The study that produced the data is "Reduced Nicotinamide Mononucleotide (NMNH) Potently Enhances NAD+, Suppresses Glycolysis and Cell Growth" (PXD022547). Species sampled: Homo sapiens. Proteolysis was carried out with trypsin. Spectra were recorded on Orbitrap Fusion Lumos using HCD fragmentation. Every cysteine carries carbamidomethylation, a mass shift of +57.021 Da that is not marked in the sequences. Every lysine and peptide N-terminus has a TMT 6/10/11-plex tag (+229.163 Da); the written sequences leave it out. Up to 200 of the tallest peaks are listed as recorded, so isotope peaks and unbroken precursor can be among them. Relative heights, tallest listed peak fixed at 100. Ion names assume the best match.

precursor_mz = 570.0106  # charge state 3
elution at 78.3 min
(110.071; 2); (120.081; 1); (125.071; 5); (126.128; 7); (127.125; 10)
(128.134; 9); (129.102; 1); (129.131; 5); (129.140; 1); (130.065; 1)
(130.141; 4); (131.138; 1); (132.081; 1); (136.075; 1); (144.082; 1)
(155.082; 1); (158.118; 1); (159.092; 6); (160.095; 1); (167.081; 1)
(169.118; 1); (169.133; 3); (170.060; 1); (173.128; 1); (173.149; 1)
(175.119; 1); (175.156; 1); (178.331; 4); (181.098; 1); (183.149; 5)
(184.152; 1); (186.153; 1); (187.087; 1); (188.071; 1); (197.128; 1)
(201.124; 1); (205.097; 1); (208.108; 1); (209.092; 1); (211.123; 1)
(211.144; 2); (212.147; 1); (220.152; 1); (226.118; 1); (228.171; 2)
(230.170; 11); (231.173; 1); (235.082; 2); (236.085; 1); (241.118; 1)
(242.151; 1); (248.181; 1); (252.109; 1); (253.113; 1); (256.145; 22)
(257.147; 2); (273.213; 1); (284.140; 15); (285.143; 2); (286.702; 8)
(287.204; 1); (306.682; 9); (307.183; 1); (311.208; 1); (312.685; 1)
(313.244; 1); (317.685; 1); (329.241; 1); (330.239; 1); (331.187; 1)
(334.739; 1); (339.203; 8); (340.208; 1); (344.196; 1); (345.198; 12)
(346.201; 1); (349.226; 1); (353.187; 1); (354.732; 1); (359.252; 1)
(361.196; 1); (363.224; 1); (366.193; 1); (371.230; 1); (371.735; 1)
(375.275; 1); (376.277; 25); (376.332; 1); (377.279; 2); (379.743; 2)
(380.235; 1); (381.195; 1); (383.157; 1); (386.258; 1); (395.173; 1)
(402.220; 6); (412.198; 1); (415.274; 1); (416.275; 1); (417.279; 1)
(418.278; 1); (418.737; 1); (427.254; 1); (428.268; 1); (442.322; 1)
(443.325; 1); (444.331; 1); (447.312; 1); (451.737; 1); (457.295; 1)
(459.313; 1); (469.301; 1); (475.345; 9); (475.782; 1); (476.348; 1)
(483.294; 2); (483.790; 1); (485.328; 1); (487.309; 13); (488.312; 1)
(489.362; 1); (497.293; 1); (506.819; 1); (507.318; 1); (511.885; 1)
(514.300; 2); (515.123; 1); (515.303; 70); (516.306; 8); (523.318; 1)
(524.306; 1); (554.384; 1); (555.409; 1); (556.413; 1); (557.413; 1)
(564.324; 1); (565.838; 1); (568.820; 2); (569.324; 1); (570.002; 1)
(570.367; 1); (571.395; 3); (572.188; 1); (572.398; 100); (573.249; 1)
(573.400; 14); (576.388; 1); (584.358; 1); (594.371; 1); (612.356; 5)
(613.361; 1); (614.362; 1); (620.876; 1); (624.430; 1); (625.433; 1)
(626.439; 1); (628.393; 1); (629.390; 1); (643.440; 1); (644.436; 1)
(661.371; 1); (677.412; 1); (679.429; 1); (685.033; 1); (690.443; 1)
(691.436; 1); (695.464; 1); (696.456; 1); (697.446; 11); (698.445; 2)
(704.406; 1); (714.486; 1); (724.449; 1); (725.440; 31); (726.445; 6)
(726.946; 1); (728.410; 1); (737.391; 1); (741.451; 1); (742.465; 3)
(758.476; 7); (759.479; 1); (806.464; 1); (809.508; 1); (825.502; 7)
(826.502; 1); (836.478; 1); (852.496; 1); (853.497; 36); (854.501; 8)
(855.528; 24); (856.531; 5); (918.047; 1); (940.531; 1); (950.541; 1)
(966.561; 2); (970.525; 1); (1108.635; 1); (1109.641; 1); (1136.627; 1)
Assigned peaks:
m/z 376.277: y1 +K
m/z 475.345: y2 +V
m/z 572.398: y3 +P
m/z 286.702: y3 2+
m/z 758.476: y4 +W
m/z 379.743: y4 2+
m/z 855.528: y5 +P
m/z 428.268: y5 2+
m/z 345.198: b1 +N(+0.98)
m/z 402.220: b2 +G
m/z 515.303: b3 +I
m/z 612.356: b4 +P
m/z 725.440: b5 +I
m/z 853.497: b6 +Q
m/z 1136.627: b8 +PW
m/z 359.252: y1-NH3
m/z 554.384: y3-H2O
m/z 741.451: y4-NH3
m/z 371.230: y4-NH3 2+
m/z 966.561: y6-NH3
m/z 497.293: b3-H2O
m/z 836.478: b6-NH3
m/z 487.309: a3
m/z 584.358: a4
m/z 697.446: a5
m/z 825.502: a6
m/z 1108.635: a8
m/z 169.133: internal-PV-CO
m/z 183.149: internal-IP-CO
m/z 197.128: internal-PV
m/z 211.144: internal-IP
m/z 226.118: internal-QP
m/z 242.151: internal-IQ
m/z 256.145: internal-PW-CO
m/z 284.140: internal-PW
m/z 339.203: internal-PIQ
m/z 381.195: internal-PWP
m/z 412.198: internal-QPW
m/z 159.092: immonium W
m/z 230.170: cleaved tag
m/z 126.128: tag reporter
m/z 127.125: tag reporter
m/z 128.134: tag reporter
m/z 129.131: tag reporter
m/z 129.140: tag reporter
m/z 130.141: tag reporter
m/z 131.138: tag reporter
m/z 160.095: immonium W isotope
m/z 184.152: internal-IP-CO isotope
m/z 212.147: internal-IP isotope
m/z 231.173: cleaved tag isotope
m/z 257.147: internal-PW-CO isotope
m/z 285.143: internal-PW isotope
m/z 287.204: y3 2+ isotope
m/z 340.208: internal-PIQ isotope
m/z 346.201: b1 isotope
m/z 371.735: y4-NH3 2+ isotope
m/z 377.279: y1 isotope
m/z 476.348: y2 isotope
m/z 488.312: a3 isotope
m/z 516.306: b3 isotope
m/z 573.400: y3 isotope
m/z 613.361: b4 isotope
m/z 614.362: b4 2nd isotope
m/z 698.445: a5 isotope
m/z 726.445: b5 isotope
m/z 759.479: y4 isotope
m/z 826.502: a6 isotope
m/z 854.501: b6 isotope
m/z 856.531: y5 isotope
m/z 1109.641: a8 isotope
Rank 1: N(+0.98)GIPIQPWPVK - very high, 99%
Modifications: deamidation on N1
Elemental formula: C76[13C]8H132N16[15N]2O19
Intensity explained: 84%
Cleavages seen: 10 of 10
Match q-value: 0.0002
From protein: 2'-5'-oligoadenylate synthase 3 (OAS3, Q9Y6K5)
Location: 1074-1084
Organism: Homo sapiens
Measured neutral mass: 1707.010 Da
Residues whose order the peaks leave open: none